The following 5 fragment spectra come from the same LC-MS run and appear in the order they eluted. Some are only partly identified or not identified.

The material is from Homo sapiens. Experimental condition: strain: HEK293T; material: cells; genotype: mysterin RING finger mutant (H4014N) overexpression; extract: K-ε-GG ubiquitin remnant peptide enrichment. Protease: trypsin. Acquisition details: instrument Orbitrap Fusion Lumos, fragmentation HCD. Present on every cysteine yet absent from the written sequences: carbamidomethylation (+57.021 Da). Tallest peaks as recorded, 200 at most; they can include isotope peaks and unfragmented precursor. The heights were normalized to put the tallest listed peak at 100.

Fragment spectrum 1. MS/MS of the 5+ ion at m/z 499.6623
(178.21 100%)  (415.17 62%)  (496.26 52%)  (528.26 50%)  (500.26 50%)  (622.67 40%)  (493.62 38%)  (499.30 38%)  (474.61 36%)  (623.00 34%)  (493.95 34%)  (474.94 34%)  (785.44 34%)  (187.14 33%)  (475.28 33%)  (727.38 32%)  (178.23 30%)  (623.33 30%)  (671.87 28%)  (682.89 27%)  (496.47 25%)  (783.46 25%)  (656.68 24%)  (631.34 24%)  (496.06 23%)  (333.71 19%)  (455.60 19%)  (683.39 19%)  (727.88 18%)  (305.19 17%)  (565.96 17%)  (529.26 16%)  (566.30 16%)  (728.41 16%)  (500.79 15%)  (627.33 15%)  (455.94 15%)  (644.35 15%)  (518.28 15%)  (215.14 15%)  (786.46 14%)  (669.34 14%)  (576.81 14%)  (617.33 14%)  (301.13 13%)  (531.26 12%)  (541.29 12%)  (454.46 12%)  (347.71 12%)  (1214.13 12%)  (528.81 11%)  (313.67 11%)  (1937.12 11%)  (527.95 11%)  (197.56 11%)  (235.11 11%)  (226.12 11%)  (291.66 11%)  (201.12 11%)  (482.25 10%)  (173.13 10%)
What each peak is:
m/z 631.34: y6
m/z 541.29: y9++
m/z 576.81: y10++
m/z 627.33: y11++
m/z 727.38: y13++
m/z 527.95: y14+++
m/z 565.96: y15+++
m/z 622.67: y17+++
m/z 301.13: b2
m/z 415.17: b4
m/z 528.26: b5
m/z 500.26: a5
m/z 496.06: precursor-H2O^5
m/z 496.26: precursor-NH3^5
m/z 496.47: precursor-NH3^5 isotope
m/z 529.26: b5 isotope
m/z 566.30: y15+++ isotope
m/z 623.00: y17+++ isotope
m/z 623.33: y17+++ 2nd isotope
m/z 727.88: y13++ isotope
Proposed sequence: HYGGLTGLNKAETAAK[GG]HGEAQVK
Confidence: probable, 90%
Runners-up: HYGGLTGLNKAETAAKHGEAQVK[GG] (unlikely, 10%)
Modifications: a diglycine remnant of ubiquitin on K16
Matched intensity: 39%

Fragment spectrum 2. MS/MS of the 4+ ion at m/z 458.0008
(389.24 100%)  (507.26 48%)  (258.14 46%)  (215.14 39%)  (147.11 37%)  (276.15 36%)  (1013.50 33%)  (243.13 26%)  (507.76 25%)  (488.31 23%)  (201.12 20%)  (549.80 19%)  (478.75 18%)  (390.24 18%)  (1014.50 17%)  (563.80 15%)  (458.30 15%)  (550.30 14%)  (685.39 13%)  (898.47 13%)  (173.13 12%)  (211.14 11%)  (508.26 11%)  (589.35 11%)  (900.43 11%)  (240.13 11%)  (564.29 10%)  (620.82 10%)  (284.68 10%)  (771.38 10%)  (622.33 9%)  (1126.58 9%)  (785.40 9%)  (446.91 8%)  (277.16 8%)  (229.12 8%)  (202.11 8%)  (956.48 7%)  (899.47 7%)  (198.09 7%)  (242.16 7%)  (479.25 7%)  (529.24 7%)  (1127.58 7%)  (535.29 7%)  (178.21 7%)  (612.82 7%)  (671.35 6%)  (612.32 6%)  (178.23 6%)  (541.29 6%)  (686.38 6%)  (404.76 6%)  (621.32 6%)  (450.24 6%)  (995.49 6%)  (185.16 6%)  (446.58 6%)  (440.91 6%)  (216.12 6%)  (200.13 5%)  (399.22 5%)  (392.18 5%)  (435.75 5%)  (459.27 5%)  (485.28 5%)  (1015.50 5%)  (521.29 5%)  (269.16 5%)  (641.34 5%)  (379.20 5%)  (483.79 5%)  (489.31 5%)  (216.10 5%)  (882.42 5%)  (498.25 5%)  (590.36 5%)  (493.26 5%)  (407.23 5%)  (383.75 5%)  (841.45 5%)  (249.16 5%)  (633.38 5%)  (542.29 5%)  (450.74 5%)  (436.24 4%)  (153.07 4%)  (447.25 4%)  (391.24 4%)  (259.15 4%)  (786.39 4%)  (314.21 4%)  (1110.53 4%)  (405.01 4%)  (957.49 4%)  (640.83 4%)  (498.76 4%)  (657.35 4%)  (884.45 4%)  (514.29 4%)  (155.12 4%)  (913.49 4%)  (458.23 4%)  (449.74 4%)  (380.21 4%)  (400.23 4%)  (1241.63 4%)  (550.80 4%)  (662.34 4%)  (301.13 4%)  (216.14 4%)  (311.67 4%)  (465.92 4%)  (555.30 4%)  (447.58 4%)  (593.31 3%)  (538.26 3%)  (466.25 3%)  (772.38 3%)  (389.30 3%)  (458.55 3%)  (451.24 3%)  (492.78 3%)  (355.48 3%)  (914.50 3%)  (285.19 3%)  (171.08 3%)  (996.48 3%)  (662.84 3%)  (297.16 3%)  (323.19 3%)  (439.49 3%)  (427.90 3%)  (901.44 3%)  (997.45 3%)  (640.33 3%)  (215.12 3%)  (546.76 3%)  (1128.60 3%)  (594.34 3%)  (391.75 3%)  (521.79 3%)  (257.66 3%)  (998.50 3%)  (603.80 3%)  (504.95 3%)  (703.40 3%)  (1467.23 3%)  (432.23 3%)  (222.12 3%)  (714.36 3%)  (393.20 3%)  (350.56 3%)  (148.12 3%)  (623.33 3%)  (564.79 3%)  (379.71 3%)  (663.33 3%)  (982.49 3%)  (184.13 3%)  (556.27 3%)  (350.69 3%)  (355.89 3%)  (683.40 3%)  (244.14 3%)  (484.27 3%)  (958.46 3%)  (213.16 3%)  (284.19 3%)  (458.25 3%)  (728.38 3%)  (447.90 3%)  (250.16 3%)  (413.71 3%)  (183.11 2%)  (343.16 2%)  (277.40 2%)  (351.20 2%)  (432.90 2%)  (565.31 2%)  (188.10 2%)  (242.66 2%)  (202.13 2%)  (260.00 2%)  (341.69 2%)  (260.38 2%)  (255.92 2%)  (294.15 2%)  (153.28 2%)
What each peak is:
m/z 147.11: y1
m/z 276.15: y2
m/z 389.24: y3
m/z 488.31: y4
m/z 589.35: y5
m/z 703.40: y6
m/z 243.13: b2
m/z 622.33: b4
m/z 311.67: b4++
m/z 785.40: b5
m/z 393.20: b5++
m/z 898.47: b6
m/z 449.74: b6++
m/z 1013.50: b7
m/z 507.26: b7++
m/z 1126.58: b8
m/z 563.80: b8++
m/z 620.82: b9++
m/z 671.35: b10++
m/z 447.90: b10+++
m/z 258.14: y2-H2O
m/z 685.39: y6-H2O
m/z 686.38: y6-NH3
m/z 913.49: y8-H2O
m/z 514.29: y9-NH3++
m/z 995.49: b7-H2O
m/z 498.25: b7-H2O++
m/z 612.32: b9-NH3++
m/z 662.34: b10-H2O++
m/z 215.14: a2
m/z 594.34: a4
m/z 173.13: int TV-CO
m/z 183.11: int TV-H2O
m/z 185.16: int VL-CO
m/z 188.10: int NT-CO
m/z 198.09: int NT-H2O
m/z 201.12: int TV
m/z 213.16: int VL
m/z 216.10: int NT
m/z 229.12: int LD
m/z 249.16: int YL-CO
m/z 277.16: int YL
m/z 301.13: int HY
m/z 314.21: int TVL
m/z 343.16: int DIN
m/z 380.21: int K[GG]H
m/z 392.18: int YLD
m/z 529.24: int HYLD
m/z 148.12: y1 isotope
m/z 202.13: int TV isotope
m/z 216.14: a2 isotope
m/z 244.14: b2 isotope
m/z 259.15: y2-H2O isotope
m/z 390.24: y3 isotope
m/z 391.24: y3 2nd isotope
m/z 489.31: y4 isotope
m/z 507.76: b7++ isotope
m/z 508.26: b7++ 2nd isotope
m/z 590.36: y5 isotope
m/z 612.82: b9-NH3++ isotope
m/z 621.32: b9++ isotope
m/z 899.47: b6 isotope
m/z 914.50: y8-H2O isotope
m/z 1014.50: b7 isotope
m/z 1015.50: b7 2nd isotope
m/z 1127.58: b8 isotope
Proposed sequence: LEK[GG]HYLDINTVLEK
Confidence: confident, 99%
Runners-up: nothing close
Modifications: a diglycine remnant of ubiquitin on K3
Matched intensity: 58%

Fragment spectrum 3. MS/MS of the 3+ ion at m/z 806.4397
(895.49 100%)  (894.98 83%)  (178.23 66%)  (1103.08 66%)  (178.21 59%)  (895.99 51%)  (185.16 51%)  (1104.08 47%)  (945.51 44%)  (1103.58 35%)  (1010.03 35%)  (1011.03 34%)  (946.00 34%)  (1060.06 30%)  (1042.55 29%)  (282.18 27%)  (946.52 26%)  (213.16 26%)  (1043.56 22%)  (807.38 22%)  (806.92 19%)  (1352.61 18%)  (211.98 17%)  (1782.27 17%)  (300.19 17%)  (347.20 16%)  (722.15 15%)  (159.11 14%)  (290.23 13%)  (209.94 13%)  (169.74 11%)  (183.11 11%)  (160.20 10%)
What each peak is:
m/z 347.20: y3
m/z 1042.55: y8
m/z 894.98: y15++
m/z 1010.03: y17++
m/z 1103.08: y19++
m/z 213.16: b2
m/z 300.19: b3
m/z 282.18: b3-H2O
m/z 185.16: a2
m/z 895.49: y15++ isotope
m/z 895.99: y15++ 2nd isotope
m/z 1043.56: y8 isotope
m/z 1103.58: y19++ isotope
m/z 1104.08: y19++ 2nd isotope
Proposed sequence: VLSVETPLSIQAHPNK[GG]ELAEK
Confidence: probable, 90%
Runners-up: nothing close
Modifications: a diglycine remnant of ubiquitin on K16
Matched intensity: 56%

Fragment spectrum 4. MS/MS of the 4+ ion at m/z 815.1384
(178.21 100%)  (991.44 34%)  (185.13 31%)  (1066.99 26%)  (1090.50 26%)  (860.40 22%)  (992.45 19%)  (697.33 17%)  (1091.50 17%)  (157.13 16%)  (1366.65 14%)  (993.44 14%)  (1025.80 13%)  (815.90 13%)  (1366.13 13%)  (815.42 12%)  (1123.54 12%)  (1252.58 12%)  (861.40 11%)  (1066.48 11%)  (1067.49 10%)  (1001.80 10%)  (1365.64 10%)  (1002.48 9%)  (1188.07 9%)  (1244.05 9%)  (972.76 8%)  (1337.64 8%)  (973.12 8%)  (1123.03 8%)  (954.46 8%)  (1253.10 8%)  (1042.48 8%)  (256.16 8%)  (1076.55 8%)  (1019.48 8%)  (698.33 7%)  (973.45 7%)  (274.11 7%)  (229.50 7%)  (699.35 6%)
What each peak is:
m/z 697.33: y6
m/z 860.40: y7
m/z 991.44: y8
m/z 1090.50: y9
m/z 1066.48: y17++
m/z 1123.03: y18++
m/z 185.13: b2
m/z 256.16: b3
m/z 954.46: b19-H2O++
m/z 157.13: a2
m/z 698.33: y6 isotope
m/z 861.40: y7 isotope
m/z 1066.99: y17++ isotope
m/z 1067.49: y17++ 2nd isotope
Proposed sequence: LAASGEGGLQELSGHFENQK[GG]VMYGFCSVK
Confidence: probable, 90%
Runners-up: nothing close
Modifications: a diglycine remnant of ubiquitin on K20
Matched intensity: 39%

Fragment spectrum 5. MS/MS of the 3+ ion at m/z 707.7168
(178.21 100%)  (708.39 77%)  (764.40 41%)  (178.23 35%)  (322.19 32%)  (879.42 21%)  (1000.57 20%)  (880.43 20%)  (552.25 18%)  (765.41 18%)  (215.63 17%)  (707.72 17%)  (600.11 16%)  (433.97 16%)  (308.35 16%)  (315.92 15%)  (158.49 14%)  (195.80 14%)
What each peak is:
m/z 322.19: y2
m/z 552.25: y4
m/z 764.40: y6
m/z 879.42: y7
m/z 707.72: precursor+++
m/z 880.43: y7 isotope
Proposed sequence: KLQFLELQK[GG]DLVDDFR
Confidence: possible, 50%
Runners-up: K[GG]LQFLELQKDLVDDFR (possible, 40%)